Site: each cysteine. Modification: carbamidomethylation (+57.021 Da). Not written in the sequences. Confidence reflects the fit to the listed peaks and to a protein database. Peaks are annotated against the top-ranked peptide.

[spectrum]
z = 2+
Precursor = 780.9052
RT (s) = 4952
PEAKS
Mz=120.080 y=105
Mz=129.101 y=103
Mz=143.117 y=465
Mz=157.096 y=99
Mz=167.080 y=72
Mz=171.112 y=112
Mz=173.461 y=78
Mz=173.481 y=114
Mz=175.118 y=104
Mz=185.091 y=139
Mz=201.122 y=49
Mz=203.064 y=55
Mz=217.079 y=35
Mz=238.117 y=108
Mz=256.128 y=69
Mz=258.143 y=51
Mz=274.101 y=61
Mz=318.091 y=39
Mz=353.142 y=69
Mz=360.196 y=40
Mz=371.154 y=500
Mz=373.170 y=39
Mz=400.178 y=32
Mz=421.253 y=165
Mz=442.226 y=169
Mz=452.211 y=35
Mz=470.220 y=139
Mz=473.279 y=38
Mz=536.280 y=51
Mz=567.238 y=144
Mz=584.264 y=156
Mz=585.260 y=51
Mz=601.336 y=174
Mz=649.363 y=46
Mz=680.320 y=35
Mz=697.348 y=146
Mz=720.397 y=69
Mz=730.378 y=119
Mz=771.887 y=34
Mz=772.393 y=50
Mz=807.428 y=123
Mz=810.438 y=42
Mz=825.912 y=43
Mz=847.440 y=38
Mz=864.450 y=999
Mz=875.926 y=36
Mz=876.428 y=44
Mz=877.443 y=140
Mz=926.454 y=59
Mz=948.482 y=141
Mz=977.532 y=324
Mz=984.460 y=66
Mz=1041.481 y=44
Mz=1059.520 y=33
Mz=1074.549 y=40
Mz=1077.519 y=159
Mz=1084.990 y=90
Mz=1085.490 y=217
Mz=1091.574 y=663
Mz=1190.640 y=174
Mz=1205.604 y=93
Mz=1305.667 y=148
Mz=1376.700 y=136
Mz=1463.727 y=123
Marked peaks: 864.450 [y(8)], 1091.574 [y(10)], 371.154 [b(4)], 143.117 [int. IG-CO], 977.532 [y(9)], 1190.640 [y(11)], 442.226 [a(5)], 421.253 [y(3)], 584.264 [b(6)], 1305.667 [y(12)], 697.348 [b(7)], 567.238 [b(6)-NH3], 470.220 [b(5)], 185.091 [b(2)], 1376.700 [y(13)], 807.428 [y(7)], 1463.727 [y(14)], 171.112 [int. IG], 238.117 [b(3)-H2O], 120.080 [immonium F], 175.118 [y(1)], 157.096 [a(2)], 167.080 [b(2)-H2O], 256.128 [b(3)], 720.397 [y(6)], 353.142 [b(4)-H2O], 274.101 [int. SAD], 258.143 [int. IGS], 536.280 [y(4)], 772.393 [prec-NH3++], 649.363 [y(5)], 1074.549 [y(10)-NH3], 373.170 [int. SADV], 452.211 [b(5)-H2O], 680.320 [b(7)-NH3], 771.887 [prec-H2O++], 400.178 [int. ADVN]
Candidate: PSADVNIGSALDFVR
Assignment confidence: firm, 99%
Mods: none; Protein's organism: Labeo rohita

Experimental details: organism=Labeo rohita. Sample conditions: material: intestine tissue; treatment: vehicle (PBS injection); time: 48 hours post infection. The proteins were cleaved with trypsin. MS2 spectra: HCD, acquired on Orbitrap Fusion.